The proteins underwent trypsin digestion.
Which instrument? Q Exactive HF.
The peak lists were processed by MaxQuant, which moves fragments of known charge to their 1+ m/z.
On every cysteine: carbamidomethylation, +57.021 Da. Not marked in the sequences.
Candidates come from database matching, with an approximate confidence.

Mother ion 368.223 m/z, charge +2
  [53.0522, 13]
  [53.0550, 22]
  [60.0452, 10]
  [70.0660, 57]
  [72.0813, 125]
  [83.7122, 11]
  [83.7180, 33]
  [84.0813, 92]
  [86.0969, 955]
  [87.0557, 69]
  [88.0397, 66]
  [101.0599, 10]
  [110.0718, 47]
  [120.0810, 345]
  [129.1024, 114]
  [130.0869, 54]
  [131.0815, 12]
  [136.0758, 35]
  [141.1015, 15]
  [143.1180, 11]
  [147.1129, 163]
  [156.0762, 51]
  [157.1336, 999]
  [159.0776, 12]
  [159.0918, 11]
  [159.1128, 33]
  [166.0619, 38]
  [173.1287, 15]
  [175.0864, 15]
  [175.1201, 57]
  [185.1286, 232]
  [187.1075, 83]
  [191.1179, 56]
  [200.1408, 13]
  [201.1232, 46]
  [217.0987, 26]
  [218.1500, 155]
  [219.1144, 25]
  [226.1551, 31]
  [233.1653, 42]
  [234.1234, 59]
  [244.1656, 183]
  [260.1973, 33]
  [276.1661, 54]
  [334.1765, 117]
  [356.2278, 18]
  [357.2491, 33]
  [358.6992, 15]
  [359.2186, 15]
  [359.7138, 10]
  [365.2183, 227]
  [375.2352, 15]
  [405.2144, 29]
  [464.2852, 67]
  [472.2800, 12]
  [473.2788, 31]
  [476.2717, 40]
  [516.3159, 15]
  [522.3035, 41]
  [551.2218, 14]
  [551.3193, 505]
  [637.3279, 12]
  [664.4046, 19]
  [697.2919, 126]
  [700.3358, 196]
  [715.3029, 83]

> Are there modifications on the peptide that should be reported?
Negative.

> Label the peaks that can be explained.
147.1129: y1
218.1500: y2
365.2183: y3
464.2852: y4
551.3193: y5
276.1661: y5++
664.4046: y6
185.1286: b2
129.1024: y1-H2O
130.0869: y1-NH3
200.1408: y2-H2O
201.1232: y2-NH3
157.1336: a2
244.1656: a3
359.2186: precursor-H2O++
359.7138: precursor-NH3++
159.1128: internal SV-CO
187.1075: internal SV
191.1179: internal FA-CO
219.1144: internal FA
334.1765: internal SVF
405.2144: internal SVFA
60.0452: imm(S)
72.0813: imm(V)
84.0813: imm(K-NH3)
86.0969: imm(L/I)
120.0810: imm(F)

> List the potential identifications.
ALSVFAK
Reliability: secure, 99%

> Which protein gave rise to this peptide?
Protein HOMOLOG OF MAMMALIAN LYST-INTERACTING PROTEIN 5 (LIP5, Q9SZ15), residues 84 to 90 (shared; other genes: 2).

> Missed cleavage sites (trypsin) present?
None.